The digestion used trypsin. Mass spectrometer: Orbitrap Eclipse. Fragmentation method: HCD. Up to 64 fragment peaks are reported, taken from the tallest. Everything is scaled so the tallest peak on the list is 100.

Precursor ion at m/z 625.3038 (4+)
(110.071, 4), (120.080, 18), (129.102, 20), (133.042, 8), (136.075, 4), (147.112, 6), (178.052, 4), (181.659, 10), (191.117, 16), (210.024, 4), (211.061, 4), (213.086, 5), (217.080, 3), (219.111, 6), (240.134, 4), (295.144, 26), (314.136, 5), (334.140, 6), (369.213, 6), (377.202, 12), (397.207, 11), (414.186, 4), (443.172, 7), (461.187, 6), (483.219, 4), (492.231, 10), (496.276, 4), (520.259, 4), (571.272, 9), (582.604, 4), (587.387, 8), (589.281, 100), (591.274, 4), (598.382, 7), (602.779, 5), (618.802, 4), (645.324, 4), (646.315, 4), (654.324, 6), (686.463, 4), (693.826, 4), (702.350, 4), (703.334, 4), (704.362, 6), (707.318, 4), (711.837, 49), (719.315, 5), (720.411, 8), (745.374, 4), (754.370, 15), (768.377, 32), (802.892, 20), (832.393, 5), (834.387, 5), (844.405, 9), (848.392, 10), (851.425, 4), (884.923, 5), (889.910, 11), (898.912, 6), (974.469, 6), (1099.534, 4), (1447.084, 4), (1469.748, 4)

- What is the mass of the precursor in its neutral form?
  The calculation (m/z − 1.00728) × 4 returns 2497.186 Da.

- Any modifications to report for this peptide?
  Yes. The peptide carries the following: carbamidomethylation on C14.

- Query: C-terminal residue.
  It is lysine (K).

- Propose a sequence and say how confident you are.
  {"AFDEKLFTFHADIC[+57.0215]TLPDTEK": "confident, 99%"}

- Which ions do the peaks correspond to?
  Imm-H at 110.071, Imm-F at 120.080, y1-H2O at 129.102, Imm-C(cam) at 133.042, y1 at 147.112, a2 at 191.117, internal PD at 213.086, internal DT at 217.080, b2 at 219.111, y5++ at 295.144, internal PDT at 314.136, b3 at 334.140, y3 at 377.202, internal PDTE at 443.172, y4 at 492.231, y5-H2O at 571.272, y5 at 589.281, b5 at 591.274, b10++ at 618.802, b11-H2O++ at 645.324, b11++ at 654.324, b6 at 704.362, b12++ at 711.837, b13++ at 768.377, b7-NH3 at 834.387, b14++ at 848.392, b7 at 851.425, b15-H2O++ at 889.910, b15++ at 898.912, b9 at 1099.534